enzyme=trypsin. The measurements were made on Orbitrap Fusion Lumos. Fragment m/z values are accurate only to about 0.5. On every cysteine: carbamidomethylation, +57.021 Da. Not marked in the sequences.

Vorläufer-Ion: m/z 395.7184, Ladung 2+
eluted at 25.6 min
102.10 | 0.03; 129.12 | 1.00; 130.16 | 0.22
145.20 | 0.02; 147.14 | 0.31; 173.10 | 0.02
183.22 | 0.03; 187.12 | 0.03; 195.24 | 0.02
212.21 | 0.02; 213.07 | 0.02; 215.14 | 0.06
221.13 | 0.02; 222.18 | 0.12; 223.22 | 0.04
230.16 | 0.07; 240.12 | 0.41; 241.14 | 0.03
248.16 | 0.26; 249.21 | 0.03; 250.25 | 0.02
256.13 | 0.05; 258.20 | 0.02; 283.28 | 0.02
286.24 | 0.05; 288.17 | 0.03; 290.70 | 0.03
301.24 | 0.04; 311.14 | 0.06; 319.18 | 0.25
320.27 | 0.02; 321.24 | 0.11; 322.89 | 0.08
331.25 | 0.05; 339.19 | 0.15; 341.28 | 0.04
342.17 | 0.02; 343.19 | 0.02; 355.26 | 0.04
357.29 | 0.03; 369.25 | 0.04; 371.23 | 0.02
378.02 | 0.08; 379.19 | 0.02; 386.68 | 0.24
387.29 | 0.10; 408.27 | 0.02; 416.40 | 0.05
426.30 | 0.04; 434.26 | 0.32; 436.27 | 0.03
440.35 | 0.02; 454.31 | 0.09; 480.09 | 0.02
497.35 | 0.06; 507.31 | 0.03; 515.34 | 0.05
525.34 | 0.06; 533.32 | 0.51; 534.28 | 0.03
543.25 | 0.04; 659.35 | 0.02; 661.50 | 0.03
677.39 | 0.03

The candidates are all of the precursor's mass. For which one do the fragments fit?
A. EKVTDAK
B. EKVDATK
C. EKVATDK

Choice B (EKVDATK). Matched b and y ions: 8 for A, 11 for B and 8 for C.

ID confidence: very high, 99%
Identified fragments: a1 (102.10); y1-H2O (129.12); y1 (147.14); b2-H2O (240.12); y2 (248.16); b2 (258.20); y3-H2O (301.24); y3 (319.18); b6++ or y6-NH3++ (322.89); b3-H2O (339.19); b3 (357.29); p-H2O++ (386.68); y4 (434.26); b4-H2O (454.31); b5-H2O (525.34); y5 (533.32); y5 M+1 (534.28); b5 (543.25); y6 (661.50)